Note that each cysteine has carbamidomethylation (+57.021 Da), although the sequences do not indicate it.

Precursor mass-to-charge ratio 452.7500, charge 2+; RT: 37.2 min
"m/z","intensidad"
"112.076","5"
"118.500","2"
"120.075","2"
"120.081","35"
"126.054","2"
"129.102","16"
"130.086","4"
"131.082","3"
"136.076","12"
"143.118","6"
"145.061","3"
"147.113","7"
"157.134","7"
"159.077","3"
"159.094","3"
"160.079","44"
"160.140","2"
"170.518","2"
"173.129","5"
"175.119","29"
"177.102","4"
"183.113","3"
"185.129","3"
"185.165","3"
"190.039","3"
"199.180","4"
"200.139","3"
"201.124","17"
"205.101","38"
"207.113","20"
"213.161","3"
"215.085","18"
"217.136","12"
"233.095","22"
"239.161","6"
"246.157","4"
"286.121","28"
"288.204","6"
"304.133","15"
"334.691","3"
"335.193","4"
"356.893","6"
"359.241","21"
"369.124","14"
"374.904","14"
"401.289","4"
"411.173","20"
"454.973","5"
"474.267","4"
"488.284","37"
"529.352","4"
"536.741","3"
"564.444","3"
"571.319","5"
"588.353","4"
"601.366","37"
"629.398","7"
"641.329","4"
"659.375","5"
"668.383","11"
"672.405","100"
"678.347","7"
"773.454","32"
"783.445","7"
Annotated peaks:
y1 175.119
y2 246.157
y3 359.241
y4 488.284
y5 601.366
y6 672.405
y7 773.454
b2 233.095
b3 304.133
b2-H2O 215.085
b3-H2O 286.121
b6-H2O 641.329
a2 205.101
int AL-CO 157.134
int AL 185.129
Call: MTALELAR
Conf.: 70%
Alternatives: MTALQ[Deamidated]ALR (20%)
Observed mass: 903.485 Da

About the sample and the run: Source species: Homo sapiens. The digest was prepared with trypsin. Fragmentation | HCD.